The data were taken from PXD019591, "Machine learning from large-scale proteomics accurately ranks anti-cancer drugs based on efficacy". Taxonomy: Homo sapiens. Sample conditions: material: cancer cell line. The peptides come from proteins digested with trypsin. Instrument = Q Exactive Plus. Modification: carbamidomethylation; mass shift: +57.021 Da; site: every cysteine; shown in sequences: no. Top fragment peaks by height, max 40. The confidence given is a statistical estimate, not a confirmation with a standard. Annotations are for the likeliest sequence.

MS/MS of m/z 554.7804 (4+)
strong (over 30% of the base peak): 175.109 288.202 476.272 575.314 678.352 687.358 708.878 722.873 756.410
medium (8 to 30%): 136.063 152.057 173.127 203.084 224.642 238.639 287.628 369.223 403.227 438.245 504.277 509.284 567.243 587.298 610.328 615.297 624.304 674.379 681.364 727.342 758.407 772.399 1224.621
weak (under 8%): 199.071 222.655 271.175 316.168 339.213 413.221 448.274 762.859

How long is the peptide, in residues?
The peptide is 19 residues long.

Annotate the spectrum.
288.20 → y2+
403.23 → y3+
504.28 → y4+
575.31 → y5+
674.38 → y6+
756.41 → y14++
287.63 → b4++
271.18 → y2-NH3+
339.21 → b3-H3PO4+
476.27 → b4-H3PO4+
238.64 → b4-H3PO4++
587.30 → b10-H3PO4++
687.36 → b12-H3PO4++
727.34 → b12-H2O++
722.87 → b13-H3PO4++
762.86 → b13-H2O++
438.25 → int. PSRP

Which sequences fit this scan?
RIS(ph)HMPSRPELSAVATDLR, probability 99%

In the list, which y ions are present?
y2, y3, y4, y5, y6 and y14.

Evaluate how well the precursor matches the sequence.
theoretical_mz=554.7806; error=-0.4 ppm.

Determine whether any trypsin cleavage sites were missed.
The missed-cleavage count is 1, with no cut after R1.

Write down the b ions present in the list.
b4.